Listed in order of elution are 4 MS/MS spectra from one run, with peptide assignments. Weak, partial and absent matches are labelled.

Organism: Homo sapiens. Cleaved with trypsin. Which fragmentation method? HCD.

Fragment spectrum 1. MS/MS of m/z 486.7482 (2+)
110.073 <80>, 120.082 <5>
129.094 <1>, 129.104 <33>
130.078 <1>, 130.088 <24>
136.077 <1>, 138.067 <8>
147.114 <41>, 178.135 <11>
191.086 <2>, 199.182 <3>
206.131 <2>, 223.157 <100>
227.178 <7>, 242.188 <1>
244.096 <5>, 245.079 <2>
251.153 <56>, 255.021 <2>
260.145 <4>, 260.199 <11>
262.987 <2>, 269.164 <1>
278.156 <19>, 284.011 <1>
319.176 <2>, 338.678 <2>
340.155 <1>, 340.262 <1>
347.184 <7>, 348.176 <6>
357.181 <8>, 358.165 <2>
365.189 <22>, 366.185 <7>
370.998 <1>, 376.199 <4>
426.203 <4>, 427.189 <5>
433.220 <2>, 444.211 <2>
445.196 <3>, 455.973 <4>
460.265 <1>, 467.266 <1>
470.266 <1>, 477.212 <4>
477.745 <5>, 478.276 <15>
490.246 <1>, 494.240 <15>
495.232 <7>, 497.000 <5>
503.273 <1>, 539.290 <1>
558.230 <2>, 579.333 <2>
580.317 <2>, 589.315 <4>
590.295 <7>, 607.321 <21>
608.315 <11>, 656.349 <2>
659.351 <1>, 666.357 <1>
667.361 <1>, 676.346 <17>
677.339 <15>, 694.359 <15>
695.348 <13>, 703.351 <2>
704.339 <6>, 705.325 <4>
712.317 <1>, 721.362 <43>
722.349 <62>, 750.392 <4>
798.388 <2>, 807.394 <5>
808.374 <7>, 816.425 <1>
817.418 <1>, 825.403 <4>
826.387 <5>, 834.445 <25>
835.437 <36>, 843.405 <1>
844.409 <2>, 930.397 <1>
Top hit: HIN[Deamidated]ELSMK (confident, 99%)
Calculated mass: 971.4746 Da
Organism: Homo sapiens
Annotation:
a2	223.157
immonium H	110.073
y6	722.349
b2	251.153
y1	147.114
y7	835.437
y1-H2O	129.104
y1-NH3	130.088
y3	365.189
y5	607.321
y2	278.156
b6-H2O	677.339
y4	478.276
b6	695.348
b5	608.315
b3	366.185
b4	495.232
b5-H2O	590.295
y3-H2O	347.184
b7-H2O	808.374
y6-H2O	704.339
b6++	348.176
b7	826.387
parent-H2O++	477.745
y5-H2O	589.315
y6-NH3	705.325
b4-H2O	477.212
y2-H2O	260.145
int. N[Deamidated]ELS	445.196
a7	798.388
int. N[Deamidated]E	245.079
a5	580.317
int. IN[Deamidated]E	358.165
int. IN[Deamidated]E-H2O	340.155
y7-H2O	817.418
y4-H2O	460.265

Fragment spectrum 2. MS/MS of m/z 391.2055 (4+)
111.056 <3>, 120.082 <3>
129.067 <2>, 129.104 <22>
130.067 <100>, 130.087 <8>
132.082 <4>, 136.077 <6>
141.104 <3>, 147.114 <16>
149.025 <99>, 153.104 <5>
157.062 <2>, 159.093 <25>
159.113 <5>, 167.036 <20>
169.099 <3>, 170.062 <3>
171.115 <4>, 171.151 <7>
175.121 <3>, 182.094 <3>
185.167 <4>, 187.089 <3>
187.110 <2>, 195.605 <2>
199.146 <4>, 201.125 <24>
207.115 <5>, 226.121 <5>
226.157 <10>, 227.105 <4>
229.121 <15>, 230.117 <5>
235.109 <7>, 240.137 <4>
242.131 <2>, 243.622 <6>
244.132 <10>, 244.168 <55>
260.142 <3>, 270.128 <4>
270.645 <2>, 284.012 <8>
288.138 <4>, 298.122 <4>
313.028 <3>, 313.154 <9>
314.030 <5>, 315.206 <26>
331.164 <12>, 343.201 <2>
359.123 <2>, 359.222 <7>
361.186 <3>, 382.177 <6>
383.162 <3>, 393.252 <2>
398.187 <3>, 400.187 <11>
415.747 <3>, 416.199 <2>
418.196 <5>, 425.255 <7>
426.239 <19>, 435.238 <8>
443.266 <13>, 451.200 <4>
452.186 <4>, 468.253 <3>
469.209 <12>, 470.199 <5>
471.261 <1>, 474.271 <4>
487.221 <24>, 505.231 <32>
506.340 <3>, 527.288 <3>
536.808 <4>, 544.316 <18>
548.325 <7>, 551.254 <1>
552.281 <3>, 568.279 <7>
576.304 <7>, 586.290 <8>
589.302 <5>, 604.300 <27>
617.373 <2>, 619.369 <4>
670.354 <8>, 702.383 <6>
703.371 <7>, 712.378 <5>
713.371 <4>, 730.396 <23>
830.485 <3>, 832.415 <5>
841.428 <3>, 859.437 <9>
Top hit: KDSSSVVEWTQAPK (confident, 99%)
Calculated mass: 1560.7784 Da
Organism: Homo sapiens
Annotation:
y2	244.168
b5	505.231
b6	604.300
y3	315.206
immonium W	159.093
b5-H2O	487.221
int. VE-CO	201.125
y6	730.396
y1-H2O	129.104
y4-NH3	426.239
y5	544.316
y1	147.114
int. VE	229.121
y4	443.266
b3	331.164
b4-H2O	400.187
b2	244.132
y2-H2O	226.157
b3-H2O	313.154
y7	859.437
y1-NH3	130.087
b6-H2O	586.290
y4-H2O	425.255
a6	576.304
int. VV-CO	171.151
b7	703.371
int. SV-CO	159.113
b8	832.415
b4	418.196
int. TQ	230.117
y6-H2O	712.378
b2-H2O	226.121
int. WT	288.138
int. WT-H2O	270.128
b2-NH3	227.105
y6-NH3	713.371
int. VV	199.146
y5-NH3	527.288
int. WTQ-H2O	398.187
int. AP	169.099
y7-H2O	841.428
int. AP-CO	141.104
int. WT-CO	260.142
int. SV	187.110
int. WTQ	416.199

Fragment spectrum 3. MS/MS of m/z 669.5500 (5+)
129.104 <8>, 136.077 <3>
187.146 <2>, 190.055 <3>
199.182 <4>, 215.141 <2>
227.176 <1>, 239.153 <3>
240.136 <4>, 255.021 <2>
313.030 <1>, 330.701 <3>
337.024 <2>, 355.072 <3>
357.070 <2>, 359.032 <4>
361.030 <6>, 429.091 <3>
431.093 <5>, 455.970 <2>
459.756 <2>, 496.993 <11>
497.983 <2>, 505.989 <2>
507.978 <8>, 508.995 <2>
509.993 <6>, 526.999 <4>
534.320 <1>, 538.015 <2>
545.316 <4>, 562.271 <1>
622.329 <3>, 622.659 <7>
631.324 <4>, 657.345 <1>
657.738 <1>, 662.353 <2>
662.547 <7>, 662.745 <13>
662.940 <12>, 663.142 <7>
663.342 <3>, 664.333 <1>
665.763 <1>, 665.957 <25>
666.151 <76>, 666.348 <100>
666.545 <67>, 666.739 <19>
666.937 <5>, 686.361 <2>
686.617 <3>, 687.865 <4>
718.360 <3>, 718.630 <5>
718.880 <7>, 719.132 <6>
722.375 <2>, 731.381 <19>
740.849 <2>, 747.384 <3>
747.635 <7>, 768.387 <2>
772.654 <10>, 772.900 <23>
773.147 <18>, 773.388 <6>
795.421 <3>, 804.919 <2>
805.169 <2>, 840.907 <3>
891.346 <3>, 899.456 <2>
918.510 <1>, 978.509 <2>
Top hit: QKTDEYFRMKLQWKSISQEQEKRNSR (possible, 60%)
Annotation:
parent-NH3^5 isotope	666.348
parent-NH3^5	666.151
parent-NH3^5 2nd isotope	666.545
parent-H2O^5	665.957
y12++	731.381
y10++	631.324
b2-NH3	240.136
y11++	687.865
y10-H2O++	622.329
y5++	330.701
immonium Y	136.077
b2-H2O	239.153
y13++	795.421
y12-H2O++	722.375
b10++	664.333
b15+++	657.345

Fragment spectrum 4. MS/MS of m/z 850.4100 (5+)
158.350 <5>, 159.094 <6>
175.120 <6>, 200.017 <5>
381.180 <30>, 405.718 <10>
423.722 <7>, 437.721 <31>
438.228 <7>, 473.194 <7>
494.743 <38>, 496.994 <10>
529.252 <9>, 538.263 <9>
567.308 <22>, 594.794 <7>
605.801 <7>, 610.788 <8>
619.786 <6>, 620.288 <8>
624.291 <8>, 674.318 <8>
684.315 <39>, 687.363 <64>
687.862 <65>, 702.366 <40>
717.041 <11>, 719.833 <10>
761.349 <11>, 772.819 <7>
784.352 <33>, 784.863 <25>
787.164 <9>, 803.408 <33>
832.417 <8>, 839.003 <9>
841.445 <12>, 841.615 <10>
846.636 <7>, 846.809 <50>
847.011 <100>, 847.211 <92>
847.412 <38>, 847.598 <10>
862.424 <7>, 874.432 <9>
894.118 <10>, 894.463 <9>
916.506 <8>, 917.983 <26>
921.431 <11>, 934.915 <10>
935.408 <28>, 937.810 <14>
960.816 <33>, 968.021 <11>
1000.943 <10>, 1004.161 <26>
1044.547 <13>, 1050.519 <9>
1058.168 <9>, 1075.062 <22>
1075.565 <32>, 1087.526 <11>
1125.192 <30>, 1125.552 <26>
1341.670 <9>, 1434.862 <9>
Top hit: GHRGSEHLNSYEAEWDMVNTVSFKRKPHTNGDAPSHR isolated at M+1 (likely, 75%); alternatively GHRGSEHLNSYEAEWDMVN[Deamidated]TVSFKRKPHTNGDAPSHR (unlikely, 10%)
The 1 Da shift has two readings: isotope or deamidation.
Organism: Homo sapiens
Annotation (first sequence):
parent-NH3^5 isotope	847.011
parent-NH3^5 2nd isotope	847.211
parent-NH3^5	846.809
b12++	684.315
parent-NH3^5 3rd isotope	847.412
b9++	494.743
y25+++	960.816
b14++	784.352
y19++ isotope	1075.565
b8++	437.721
y29+++	1125.192
b7++	381.180
y16++	917.983
y5	567.308
y19++	1075.062
b7	761.349
y19+++	717.041
y23+++	894.118
b13++	719.833
b16++	934.915
b8	874.432
b10-H2O++	529.252
b10++	538.263
y27+++	1058.168
b11++ isotope	620.288
b11-H2O++	610.788
b6	624.291
y11++	594.794
y1	175.120
b11++	619.786
immonium W	159.094